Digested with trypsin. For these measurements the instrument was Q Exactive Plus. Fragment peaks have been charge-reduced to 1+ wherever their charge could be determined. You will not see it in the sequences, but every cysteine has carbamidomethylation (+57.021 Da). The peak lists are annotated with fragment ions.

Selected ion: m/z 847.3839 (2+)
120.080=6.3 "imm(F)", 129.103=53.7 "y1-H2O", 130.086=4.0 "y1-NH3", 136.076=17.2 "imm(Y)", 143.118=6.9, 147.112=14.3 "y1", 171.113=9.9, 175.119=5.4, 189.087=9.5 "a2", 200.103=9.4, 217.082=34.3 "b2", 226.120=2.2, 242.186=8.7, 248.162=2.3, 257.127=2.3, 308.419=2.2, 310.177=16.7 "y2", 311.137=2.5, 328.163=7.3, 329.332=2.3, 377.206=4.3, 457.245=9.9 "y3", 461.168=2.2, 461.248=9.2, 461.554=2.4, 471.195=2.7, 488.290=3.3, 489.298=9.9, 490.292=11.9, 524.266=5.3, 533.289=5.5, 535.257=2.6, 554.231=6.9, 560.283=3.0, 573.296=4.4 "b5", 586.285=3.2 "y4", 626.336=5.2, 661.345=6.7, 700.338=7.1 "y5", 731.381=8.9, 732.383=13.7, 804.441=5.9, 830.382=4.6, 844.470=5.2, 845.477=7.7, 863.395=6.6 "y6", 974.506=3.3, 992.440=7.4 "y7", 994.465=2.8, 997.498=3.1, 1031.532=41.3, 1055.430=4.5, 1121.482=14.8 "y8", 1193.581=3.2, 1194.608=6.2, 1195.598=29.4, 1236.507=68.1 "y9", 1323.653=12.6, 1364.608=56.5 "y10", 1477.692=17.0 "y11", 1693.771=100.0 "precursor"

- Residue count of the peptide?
  It has 13 residues.

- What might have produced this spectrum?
  SEIKDEEYNEFYK (high, 99%)

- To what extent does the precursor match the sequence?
  The calculated value is m/z 847.3832, and the resulting error is +0.8 ppm.

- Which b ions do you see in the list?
  b2 and b5.